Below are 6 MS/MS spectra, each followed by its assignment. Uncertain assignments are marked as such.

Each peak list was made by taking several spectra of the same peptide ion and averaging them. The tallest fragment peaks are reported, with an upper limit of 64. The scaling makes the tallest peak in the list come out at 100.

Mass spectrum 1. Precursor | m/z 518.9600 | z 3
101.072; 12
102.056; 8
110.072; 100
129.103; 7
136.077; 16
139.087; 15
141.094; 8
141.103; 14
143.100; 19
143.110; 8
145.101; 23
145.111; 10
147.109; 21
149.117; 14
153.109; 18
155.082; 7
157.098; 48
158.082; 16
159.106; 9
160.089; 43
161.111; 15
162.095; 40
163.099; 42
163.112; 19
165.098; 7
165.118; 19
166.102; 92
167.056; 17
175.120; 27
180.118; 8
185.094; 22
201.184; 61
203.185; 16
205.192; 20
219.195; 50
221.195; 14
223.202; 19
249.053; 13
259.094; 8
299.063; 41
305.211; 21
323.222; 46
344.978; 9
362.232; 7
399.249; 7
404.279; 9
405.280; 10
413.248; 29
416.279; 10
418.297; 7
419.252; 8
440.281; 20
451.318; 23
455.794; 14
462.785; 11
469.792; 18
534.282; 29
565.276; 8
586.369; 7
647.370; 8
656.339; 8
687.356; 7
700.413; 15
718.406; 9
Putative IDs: {"(itraq8)-NDIAHNLAQVR": 0.99}
Chemical formula: C59[13C]7H111N22[15N]O20; From protein: Pyridoxal phosphate homeostasis protein (yggS, P67080); Protein positions: 2-12; Protein's organism: Escherichia coli
Peak annotations:
101.072; 12 Imm-Q
102.056; 8 unassigned
110.072; 100 Imm-H
129.103; 7 unassigned
136.077; 16 unassigned
139.087; 15 unassigned
141.094; 8 unassigned
141.103; 14 unassigned
143.100; 19 unassigned
143.110; 8 unassigned
145.101; 23 unassigned
145.111; 10 unassigned
147.109; 21 unassigned
149.117; 14 unassigned
153.109; 18 unassigned
155.082; 7 unassigned
157.098; 48 unassigned
158.082; 16 unassigned
159.106; 9 unassigned
160.089; 43 unassigned
161.111; 15 unassigned
162.095; 40 unassigned
163.099; 42 unassigned
163.112; 19 unassigned
165.098; 7 unassigned
165.118; 19 unassigned
166.102; 92 unassigned
167.056; 17 unassigned
175.120; 27 y1
180.118; 8 unassigned
185.094; 22 unassigned
201.184; 61 unassigned
203.185; 16 unassigned
205.192; 20 unassigned
219.195; 50 unassigned
221.195; 14 unassigned
223.202; 19 unassigned
249.053; 13 unassigned
259.094; 8 unassigned
299.063; 41 unassigned
305.211; 21 intact tag
323.222; 46 unassigned
344.978; 9 unassigned
362.232; 7 unassigned
399.249; 7 unassigned
404.279; 9 unassigned
405.280; 10 unassigned
413.248; 29 unassigned
416.279; 10 unassigned
418.297; 7 unassigned
419.252; 8 b1
440.281; 20 unassigned
451.318; 23 unassigned
455.794; 14 unassigned
462.785; 11 unassigned
469.792; 18 unassigned
534.282; 29 b2
565.276; 8 unassigned
586.369; 7 y5
647.370; 8 b3
656.339; 8 unassigned
687.356; 7 unassigned
700.413; 15 y6
718.406; 9 b4

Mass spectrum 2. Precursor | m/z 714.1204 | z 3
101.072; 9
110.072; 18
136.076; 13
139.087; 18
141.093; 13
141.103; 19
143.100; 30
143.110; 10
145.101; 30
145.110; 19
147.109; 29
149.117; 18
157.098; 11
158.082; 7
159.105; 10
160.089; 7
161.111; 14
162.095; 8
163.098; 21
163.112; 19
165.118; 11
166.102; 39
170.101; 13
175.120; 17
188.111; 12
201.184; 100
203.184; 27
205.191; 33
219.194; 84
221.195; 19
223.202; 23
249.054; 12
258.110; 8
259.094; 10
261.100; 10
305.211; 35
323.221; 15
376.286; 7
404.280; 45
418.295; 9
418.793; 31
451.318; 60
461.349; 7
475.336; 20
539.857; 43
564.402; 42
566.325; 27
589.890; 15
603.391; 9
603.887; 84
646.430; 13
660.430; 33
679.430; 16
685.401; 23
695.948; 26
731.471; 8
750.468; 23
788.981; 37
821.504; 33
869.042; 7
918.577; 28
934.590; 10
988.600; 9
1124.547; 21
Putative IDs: {"(itraq8)-VK(itraq8)LEQIAADIK(itraq8)": 0.99}
Chemical formula: C76[13C]21H170N23[15N]3O26; From protein: Chaperone SurA (surA, P0ABZ6); Protein positions: 305-315; Protein's organism: Escherichia coli
Peak annotations:
101.072; 9 Imm-Q
110.072; 18 unassigned
136.076; 13 unassigned
139.087; 18 unassigned
141.093; 13 unassigned
141.103; 19 unassigned
143.100; 30 unassigned
143.110; 10 unassigned
145.101; 30 unassigned
145.110; 19 unassigned
147.109; 29 unassigned
149.117; 18 unassigned
157.098; 11 unassigned
158.082; 7 unassigned
159.105; 10 unassigned
160.089; 7 unassigned
161.111; 14 unassigned
162.095; 8 unassigned
163.098; 21 unassigned
163.112; 19 unassigned
165.118; 11 unassigned
166.102; 39 unassigned
170.101; 13 unassigned
175.120; 17 unassigned
188.111; 12 unassigned
201.184; 100 unassigned
203.184; 27 unassigned
205.191; 33 unassigned
219.194; 84 unassigned
221.195; 19 unassigned
223.202; 23 unassigned
249.054; 12 unassigned
258.110; 8 int(AAD)
259.094; 10 unassigned
261.100; 10 unassigned
305.211; 35 intact tag
323.221; 15 unassigned
376.286; 7 a1
404.280; 45 b1
418.295; 9 unassigned
418.793; 31 b2++
451.318; 60 y1
461.349; 7 unassigned
475.336; 20 b3++
539.857; 43 b4++
564.402; 42 y2
566.325; 27 unassigned
589.890; 15 unassigned
603.391; 9 unassigned
603.887; 84 b5++
646.430; 13 unassigned
660.430; 33 b6++
679.430; 16 y3
685.401; 23 unassigned
695.948; 26 b7++
731.471; 8 b8++
750.468; 23 y4
788.981; 37 b9++
821.504; 33 y5
869.042; 7 y10++
918.577; 28 unassigned
934.590; 10 y6
988.600; 9 unassigned
1124.547; 21 unassigned

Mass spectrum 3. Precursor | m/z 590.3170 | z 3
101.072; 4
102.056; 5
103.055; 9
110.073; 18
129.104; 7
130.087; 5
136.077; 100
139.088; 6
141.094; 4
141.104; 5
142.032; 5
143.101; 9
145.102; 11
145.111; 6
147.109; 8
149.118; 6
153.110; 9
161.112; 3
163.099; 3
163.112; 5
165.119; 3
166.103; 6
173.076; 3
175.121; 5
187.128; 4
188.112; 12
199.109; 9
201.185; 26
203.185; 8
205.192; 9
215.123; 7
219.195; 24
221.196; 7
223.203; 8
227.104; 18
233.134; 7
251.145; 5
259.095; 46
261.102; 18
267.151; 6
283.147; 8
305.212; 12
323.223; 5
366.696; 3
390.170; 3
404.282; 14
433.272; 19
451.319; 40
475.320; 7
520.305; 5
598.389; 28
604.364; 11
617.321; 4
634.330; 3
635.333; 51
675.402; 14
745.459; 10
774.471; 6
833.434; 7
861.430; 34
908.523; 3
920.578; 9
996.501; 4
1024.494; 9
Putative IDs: {"(itraq8)-QSDPEYFFK(itraq8)": 0.99}
Chemical formula: C69[13C]14H121N17[15N]2O23; From protein: Tyrosine--tRNA ligase (tyrS, P0AGJ9); Protein positions: 391-399; Protein's organism: Escherichia coli
Peak annotations:
101.072; 4 Imm-Q
102.056; 5 Imm-E
103.055; 9 unassigned
110.073; 18 unassigned
129.104; 7 unassigned
130.087; 5 unassigned
136.077; 100 Imm-Y
139.088; 6 unassigned
141.094; 4 unassigned
141.104; 5 unassigned
142.032; 5 unassigned
143.101; 9 unassigned
145.102; 11 unassigned
145.111; 6 unassigned
147.109; 8 unassigned
149.118; 6 unassigned
153.110; 9 unassigned
161.112; 3 unassigned
163.099; 3 unassigned
163.112; 5 unassigned
165.119; 3 unassigned
166.103; 6 unassigned
173.076; 3 unassigned
175.121; 5 unassigned
187.128; 4 unassigned
188.112; 12 unassigned
199.109; 9 unassigned
201.185; 26 unassigned
203.185; 8 unassigned
205.192; 9 unassigned
215.123; 7 unassigned
219.195; 24 unassigned
221.196; 7 unassigned
223.203; 8 unassigned
227.104; 18 unassigned
233.134; 7 unassigned
251.145; 5 unassigned
259.095; 46 unassigned
261.102; 18 unassigned
267.151; 6 unassigned
283.147; 8 unassigned
305.212; 12 intact tag
323.223; 5 unassigned
366.696; 3 unassigned
390.170; 3 int(PEY)
404.282; 14 unassigned
433.272; 19 b1
451.319; 40 y1
475.320; 7 unassigned
520.305; 5 b2
598.389; 28 y2
604.364; 11 unassigned
617.321; 4 b3-H2O
634.330; 3 unassigned
635.333; 51 b3
675.402; 14 unassigned
745.459; 10 y3
774.471; 6 unassigned
833.434; 7 a5
861.430; 34 b5
908.523; 3 y4
920.578; 9 unassigned
996.501; 4 a6
1024.494; 9 b6

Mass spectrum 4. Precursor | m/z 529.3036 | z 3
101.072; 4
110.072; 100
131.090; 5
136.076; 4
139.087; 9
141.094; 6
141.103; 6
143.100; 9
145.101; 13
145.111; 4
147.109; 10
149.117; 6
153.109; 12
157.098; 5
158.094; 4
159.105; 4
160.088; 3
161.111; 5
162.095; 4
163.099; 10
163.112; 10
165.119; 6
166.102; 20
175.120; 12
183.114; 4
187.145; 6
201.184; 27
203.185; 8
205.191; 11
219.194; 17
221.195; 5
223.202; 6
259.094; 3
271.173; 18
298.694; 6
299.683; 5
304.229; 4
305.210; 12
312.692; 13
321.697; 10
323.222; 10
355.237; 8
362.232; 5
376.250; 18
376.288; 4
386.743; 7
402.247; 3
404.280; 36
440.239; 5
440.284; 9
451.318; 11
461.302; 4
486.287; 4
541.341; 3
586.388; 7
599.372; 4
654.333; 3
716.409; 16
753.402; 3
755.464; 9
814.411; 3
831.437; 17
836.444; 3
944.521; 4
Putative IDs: {"(itraq8)-VHTLN(deam)GSGLAVGR": 0.99}
Chemical formula: C61[13C]7H116N21[15N]O21; From protein: Serine--tRNA ligase (serS, P0A8L1); Protein positions: 385-397; Protein's organism: Escherichia coli
Peak annotations:
101.072; 4 unassigned
110.072; 100 Imm-H
131.090; 5 unassigned
136.076; 4 unassigned
139.087; 9 unassigned
141.094; 6 unassigned
141.103; 6 unassigned
143.100; 9 unassigned
145.101; 13 unassigned
145.111; 4 unassigned
147.109; 10 unassigned
149.117; 6 unassigned
153.109; 12 unassigned
157.098; 5 int(VG)
158.094; 4 y1-NH3
159.105; 4 unassigned
160.088; 3 unassigned
161.111; 5 unassigned
162.095; 4 unassigned
163.099; 10 unassigned
163.112; 10 unassigned
165.119; 6 unassigned
166.102; 20 unassigned
175.120; 12 y1
183.114; 4 unassigned
187.145; 6 unassigned
201.184; 27 unassigned
203.185; 8 unassigned
205.191; 11 unassigned
219.194; 17 unassigned
221.195; 5 unassigned
223.202; 6 unassigned
259.094; 3 unassigned
271.173; 18 b2++
298.694; 6 unassigned
299.683; 5 unassigned
304.229; 4 unassigned
305.210; 12 intact tag
312.692; 13 b3-H2O++
321.697; 10 b3++
323.222; 10 unassigned
355.237; 8 unassigned
362.232; 5 unassigned
376.250; 18 unassigned
376.288; 4 a1
386.743; 7 unassigned
402.247; 3 y4
404.280; 36 b1
440.239; 5 unassigned
440.284; 9 unassigned
451.318; 11 unassigned
461.302; 4 unassigned
486.287; 4 unassigned
541.341; 3 b2
586.388; 7 unassigned
599.372; 4 unassigned
654.333; 3 unassigned
716.409; 16 y8
753.402; 3 unassigned
755.464; 9 b4
814.411; 3 y9-NH3
831.437; 17 y9
836.444; 3 unassigned
944.521; 4 y10

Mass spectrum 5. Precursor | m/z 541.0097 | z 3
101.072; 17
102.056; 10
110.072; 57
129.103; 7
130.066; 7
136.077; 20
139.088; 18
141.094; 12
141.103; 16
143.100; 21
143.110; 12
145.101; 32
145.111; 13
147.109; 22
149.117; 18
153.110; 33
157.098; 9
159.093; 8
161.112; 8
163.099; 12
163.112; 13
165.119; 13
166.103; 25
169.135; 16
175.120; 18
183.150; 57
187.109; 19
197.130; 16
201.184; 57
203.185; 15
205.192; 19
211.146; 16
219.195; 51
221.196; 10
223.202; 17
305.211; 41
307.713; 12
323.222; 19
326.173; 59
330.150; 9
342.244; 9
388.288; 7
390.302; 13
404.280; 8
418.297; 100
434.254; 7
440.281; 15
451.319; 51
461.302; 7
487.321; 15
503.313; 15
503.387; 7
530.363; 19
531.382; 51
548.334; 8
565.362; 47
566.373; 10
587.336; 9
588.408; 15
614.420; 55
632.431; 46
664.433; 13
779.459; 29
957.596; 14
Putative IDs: {"(itraq8)-LLTPIDVNK(itraq8)": 0.99}
Chemical formula: C60[13C]14H129N17[15N]2O20; From protein: D-xylose-binding periplasmic protein (xylF, P37387); Protein positions: 304-312; Protein's organism: Escherichia coli
Peak annotations:
101.072; 17 unassigned
102.056; 10 unassigned
110.072; 57 unassigned
129.103; 7 unassigned
130.066; 7 unassigned
136.077; 20 unassigned
139.088; 18 unassigned
141.094; 12 unassigned
141.103; 16 unassigned
143.100; 21 unassigned
143.110; 12 unassigned
145.101; 32 unassigned
145.111; 13 unassigned
147.109; 22 unassigned
149.117; 18 unassigned
153.110; 33 unassigned
157.098; 9 unassigned
159.093; 8 unassigned
161.112; 8 unassigned
163.099; 12 unassigned
163.112; 13 unassigned
165.119; 13 unassigned
166.103; 25 unassigned
169.135; 16 unassigned
175.120; 18 unassigned
183.150; 57 unassigned
187.109; 19 unassigned
197.130; 16 unassigned
201.184; 57 unassigned
203.185; 15 unassigned
205.192; 19 unassigned
211.146; 16 unassigned
219.195; 51 unassigned
221.196; 10 unassigned
223.202; 17 unassigned
305.211; 41 intact tag
307.713; 12 unassigned
323.222; 19 unassigned
326.173; 59 int(PID)
330.150; 9 unassigned
342.244; 9 unassigned
388.288; 7 unassigned
390.302; 13 a1
404.280; 8 unassigned
418.297; 100 b1
434.254; 7 unassigned
440.281; 15 unassigned
451.319; 51 y1
461.302; 7 unassigned
487.321; 15 unassigned
503.313; 15 unassigned
503.387; 7 a2
530.363; 19 unassigned
531.382; 51 b2
548.334; 8 y2-NH3
565.362; 47 y2
566.373; 10 y2 isotope
587.336; 9 unassigned
588.408; 15 unassigned
614.420; 55 b3-H2O
632.431; 46 b3
664.433; 13 y3
779.459; 29 y4
957.596; 14 b6

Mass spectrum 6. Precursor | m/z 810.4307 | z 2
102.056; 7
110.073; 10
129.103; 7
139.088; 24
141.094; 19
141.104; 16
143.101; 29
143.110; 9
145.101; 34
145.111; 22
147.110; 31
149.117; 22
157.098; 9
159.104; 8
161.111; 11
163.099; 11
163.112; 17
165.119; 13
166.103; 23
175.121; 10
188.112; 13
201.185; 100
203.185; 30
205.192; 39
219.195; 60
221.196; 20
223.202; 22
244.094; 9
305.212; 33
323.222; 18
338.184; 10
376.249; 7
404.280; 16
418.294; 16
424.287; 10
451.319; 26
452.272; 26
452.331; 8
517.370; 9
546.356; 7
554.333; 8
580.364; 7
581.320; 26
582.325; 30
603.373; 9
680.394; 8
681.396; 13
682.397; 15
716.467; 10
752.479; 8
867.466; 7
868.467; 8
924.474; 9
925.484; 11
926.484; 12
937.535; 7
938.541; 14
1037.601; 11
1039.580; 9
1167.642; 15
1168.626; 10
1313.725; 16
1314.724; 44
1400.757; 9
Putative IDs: {"(itraq8)-VIGQNEAVDAVSN": 0.80, "(itraq8)-M(ox)MSDPRMK(itraq8)": 0.05}
More than one peptide fits the precursor and some of the fragments.
Peak annotations (top candidate):
102.056; 7 Imm-E
110.073; 10 unassigned
129.103; 7 unassigned
139.088; 24 unassigned
141.094; 19 unassigned
141.104; 16 unassigned
143.101; 29 unassigned
143.110; 9 unassigned
145.101; 34 unassigned
145.111; 22 unassigned
147.110; 31 unassigned
149.117; 22 unassigned
157.098; 9 unassigned
159.104; 8 unassigned
161.111; 11 unassigned
163.099; 11 unassigned
163.112; 17 unassigned
165.119; 13 unassigned
166.103; 23 unassigned
175.121; 10 unassigned
188.112; 13 unassigned
201.185; 100 unassigned
203.185; 30 unassigned
205.192; 39 unassigned
219.195; 60 unassigned
221.196; 20 unassigned
223.202; 22 unassigned
244.094; 9 unassigned
305.212; 33 intact tag
323.222; 18 unassigned
338.184; 10 unassigned
376.249; 7 unassigned
404.280; 16 b1
418.294; 16 unassigned
424.287; 10 unassigned
451.319; 26 unassigned
452.272; 26 unassigned
452.331; 8 unassigned
517.370; 9 b2
546.356; 7 unassigned
554.333; 8 unassigned
580.364; 7 unassigned
581.320; 26 unassigned
582.325; 30 unassigned
603.373; 9 unassigned
680.394; 8 unassigned
681.396; 13 unassigned
682.397; 15 unassigned
716.467; 10 unassigned
752.479; 8 unassigned
867.466; 7 unassigned
868.467; 8 unassigned
924.474; 9 unassigned
925.484; 11 unassigned
926.484; 12 unassigned
937.535; 7 unassigned
938.541; 14 unassigned
1037.601; 11 unassigned
1039.580; 9 unassigned
1167.642; 15 unassigned
1168.626; 10 unassigned
1313.725; 16 unassigned
1314.724; 44 unassigned
1400.757; 9 b11

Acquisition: organism=Escherichia coli. Fragmented using HCD.